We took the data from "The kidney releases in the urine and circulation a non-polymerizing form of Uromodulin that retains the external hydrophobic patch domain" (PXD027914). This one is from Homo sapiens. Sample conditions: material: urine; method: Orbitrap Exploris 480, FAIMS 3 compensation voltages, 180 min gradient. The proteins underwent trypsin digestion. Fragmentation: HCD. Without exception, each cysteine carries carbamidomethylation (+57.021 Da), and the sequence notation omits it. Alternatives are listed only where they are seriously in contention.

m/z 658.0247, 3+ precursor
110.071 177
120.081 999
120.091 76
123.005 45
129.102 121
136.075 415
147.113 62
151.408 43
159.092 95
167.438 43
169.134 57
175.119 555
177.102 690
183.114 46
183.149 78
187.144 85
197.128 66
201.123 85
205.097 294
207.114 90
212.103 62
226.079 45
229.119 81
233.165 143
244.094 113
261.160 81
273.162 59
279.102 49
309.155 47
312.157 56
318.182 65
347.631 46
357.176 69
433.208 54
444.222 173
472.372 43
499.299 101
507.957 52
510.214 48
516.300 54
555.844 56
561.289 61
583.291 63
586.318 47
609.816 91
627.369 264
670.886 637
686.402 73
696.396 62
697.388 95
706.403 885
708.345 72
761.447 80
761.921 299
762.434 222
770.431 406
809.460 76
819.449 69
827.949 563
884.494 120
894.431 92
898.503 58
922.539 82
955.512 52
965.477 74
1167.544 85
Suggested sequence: GFLDQASGSAVLLLRPGDR [90%]
Molecular formula: C86H142N26O27; Theoretical neutral mass: 1971.0538 Da; Precursor error: -0.8 ppm; Intensity explained: 66%; Backbone bonds with an ion: 8 of 18; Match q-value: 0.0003; From protein: Collagen alpha-1(VIII) chain (COL8A1, P27658); Location: 695-713; Taxon: Homo sapiens; Precursor neutral mass: 1971.052 Da; Residues the ladder does not order: G1-F2, G8-R15, P16-D18
Peak labels:
imm. F 120.081
y1+ 175.119
a2+ 177.102
internal-LD-CO 201.123
b2+ 205.097
internal-LD 229.119
internal-FL-CO 233.165
internal-DQ 244.094
internal-FL 261.160
b3+ 318.182
internal-LDQ 357.176
b4+ 433.208
y4+ 444.222
y5-NH3+ 583.291
y12++ 627.369
y13++ 670.886
y14++ 706.403
y15-NH3++ 761.921
y15++ 770.431
y7-NH3+ 809.460
y16++ 827.949
y17++ 884.494
y8-NH3+ 922.539